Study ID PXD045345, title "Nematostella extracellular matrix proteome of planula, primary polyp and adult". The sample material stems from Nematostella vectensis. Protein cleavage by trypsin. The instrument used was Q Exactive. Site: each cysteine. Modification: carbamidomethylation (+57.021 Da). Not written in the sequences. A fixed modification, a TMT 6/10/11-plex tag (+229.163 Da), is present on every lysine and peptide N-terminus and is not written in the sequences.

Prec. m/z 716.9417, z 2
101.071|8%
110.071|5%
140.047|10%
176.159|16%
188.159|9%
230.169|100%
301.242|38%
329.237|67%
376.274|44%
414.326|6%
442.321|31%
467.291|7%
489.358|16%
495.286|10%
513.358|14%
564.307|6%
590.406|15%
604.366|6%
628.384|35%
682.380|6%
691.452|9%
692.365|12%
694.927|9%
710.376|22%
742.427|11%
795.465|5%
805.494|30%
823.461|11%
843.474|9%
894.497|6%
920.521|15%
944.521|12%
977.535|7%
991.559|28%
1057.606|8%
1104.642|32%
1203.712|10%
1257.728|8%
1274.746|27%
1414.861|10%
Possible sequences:
1. VIADNTTLK (99%)
Calculated monoisotopic mass: 1431.8703 Da
Intensity explained: 71%
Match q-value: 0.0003
Source protein: Tropomodulin (NEMVEDRAFT_v1g102755, A7S397)
Organism: Nematostella vectensis
Observed mass: 1431.869 Da
Order not fixed by the main ion series: none
Fragment matches: 230.17 -> whole tag; 301.24 -> a1; 329.24 -> b1; 376.27 -> y1; 414.33 -> a2; 442.32 -> b2; 489.36 -> y2; 513.36 -> b3; 590.41 -> y3; 628.38 -> b4; 691.45 -> y4; 742.43 -> b5; 805.49 -> y5; 843.47 -> b6; 920.52 -> y6; 944.52 -> b7; 991.56 -> y7; 1057.61 -> b8; 1104.64 -> y8